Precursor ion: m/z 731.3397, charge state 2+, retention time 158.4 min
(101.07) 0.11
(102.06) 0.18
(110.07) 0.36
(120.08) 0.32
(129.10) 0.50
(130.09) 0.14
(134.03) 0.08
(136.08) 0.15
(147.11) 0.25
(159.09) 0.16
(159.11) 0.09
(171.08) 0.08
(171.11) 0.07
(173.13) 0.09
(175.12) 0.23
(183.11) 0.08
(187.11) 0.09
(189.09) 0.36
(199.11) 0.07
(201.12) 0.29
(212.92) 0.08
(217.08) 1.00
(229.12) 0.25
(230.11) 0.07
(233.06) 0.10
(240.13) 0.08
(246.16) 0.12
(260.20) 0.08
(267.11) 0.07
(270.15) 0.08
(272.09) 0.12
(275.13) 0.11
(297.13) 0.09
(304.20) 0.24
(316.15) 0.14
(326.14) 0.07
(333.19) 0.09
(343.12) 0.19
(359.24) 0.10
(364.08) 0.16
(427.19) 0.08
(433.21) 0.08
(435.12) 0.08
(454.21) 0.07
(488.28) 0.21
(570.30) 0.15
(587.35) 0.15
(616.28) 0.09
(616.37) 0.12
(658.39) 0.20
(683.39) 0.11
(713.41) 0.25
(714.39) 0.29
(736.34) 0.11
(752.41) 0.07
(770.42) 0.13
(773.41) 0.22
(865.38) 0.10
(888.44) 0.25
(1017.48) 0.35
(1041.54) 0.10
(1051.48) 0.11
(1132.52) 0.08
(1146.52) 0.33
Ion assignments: y1 (175.12), y2 (246.16), y3 (359.24), y4 (488.28), y5 (587.35), y6 (658.39), y7 (773.41), y8 (888.44), y9 (1017.48), y10 (1146.52), b2 (217.08), b3 (316.15), a2 (189.09), E immonium (102.06)
Match: SEVEEN[Deamidated]DAVEIAR, probability 99%
Precursor error: +1.2 ppm
Share of listed intensity explained: 36%
Bonds covered: 11 of 12
Taxon: Callithrix jacchus
Precursor neutral mass: 1460.665 Da

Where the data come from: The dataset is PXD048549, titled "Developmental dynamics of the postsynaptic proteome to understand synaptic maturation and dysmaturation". The study covers Callithrix jacchus and Mus musculus. Postsynaptic density purified by differential and sucrose gradient centrifugation; reduction, carboxymethylation, desalting, trypsin digestion; nano-LC C18 250 min gradient on Q Exactive HF-X, positive mode, top-10 data-dependent acquisition, label-free quantification. Sample details: health: normal; time: adult; extract: postsynaptic density fraction. Proteolysis was carried out with trypsin. For these measurements the instrument was Q Exactive HF-X and fragmentation was done by HCD.